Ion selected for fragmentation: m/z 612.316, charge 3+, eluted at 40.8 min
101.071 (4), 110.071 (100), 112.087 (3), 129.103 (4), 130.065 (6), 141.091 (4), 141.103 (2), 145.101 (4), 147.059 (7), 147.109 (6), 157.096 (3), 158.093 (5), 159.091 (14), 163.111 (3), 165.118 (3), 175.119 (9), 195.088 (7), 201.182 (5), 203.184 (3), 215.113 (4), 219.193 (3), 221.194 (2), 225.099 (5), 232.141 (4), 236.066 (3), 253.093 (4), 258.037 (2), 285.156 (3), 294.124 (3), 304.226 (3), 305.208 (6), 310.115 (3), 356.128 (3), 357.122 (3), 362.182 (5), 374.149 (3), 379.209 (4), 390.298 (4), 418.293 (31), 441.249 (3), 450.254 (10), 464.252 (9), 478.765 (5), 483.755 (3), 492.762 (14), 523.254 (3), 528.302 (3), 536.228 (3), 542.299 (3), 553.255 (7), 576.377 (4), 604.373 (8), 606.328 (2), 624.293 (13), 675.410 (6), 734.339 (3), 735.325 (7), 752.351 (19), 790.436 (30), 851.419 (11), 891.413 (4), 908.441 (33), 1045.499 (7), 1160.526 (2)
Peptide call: [iTRAQ8plex]-LWADHGVQAC[Propionamide]FGR
Est. probability: 0.75
Lower-ranked matches: anything else, probability 0.25
Labelled peaks: [(101.071, "immonium Q"), (110.071, "immonium H"), (112.087, "immonium R-17"), (129.103, "int(GV-28)"), (157.096, "int(GV)"), (158.093, "y1-17"), (159.091, "immonium W"), (175.119, "y1"), (195.088, "int(HG)"), (215.113, "y2-17"), (225.099, "int(DH-28)"), (232.141, "y2"), (253.093, "int(DH)"), (285.156, "int(GVQ)"), (310.115, "int(DHG)"), (362.182, "y3-17"), (374.149, "int(QAC[Propionamide])"), (379.209, "y3"), (390.298, "a1"), (418.293, "b1"), (464.252, "b5^2"), (483.755, "b6-18^2"), (492.762, "b6^2"), (523.254, "y9^2"), (536.228, "y4-17"), (542.299, "b7^2"), (553.255, "y4"), (576.377, "a2"), (604.373, "b2"), (606.328, "b8^2"), (624.293, "y5"), (675.410, "b3"), (735.325, "y6-17"), (752.351, "y6"), (790.436, "b4"), (851.419, "y7"), (891.413, "y8-17"), (908.441, "y8"), (1045.499, "y9"), (1160.526, "y10")]

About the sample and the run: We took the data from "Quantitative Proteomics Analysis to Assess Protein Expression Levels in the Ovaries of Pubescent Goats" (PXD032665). The sample comes from Capra hircus. Sample conditions: strain: Anhui white goat; material: ovary; itraq mix: prepubertal and pubertal ovaries. Proteins were subjected to digestion with trypsin. Instrument used: Q Exactive HF.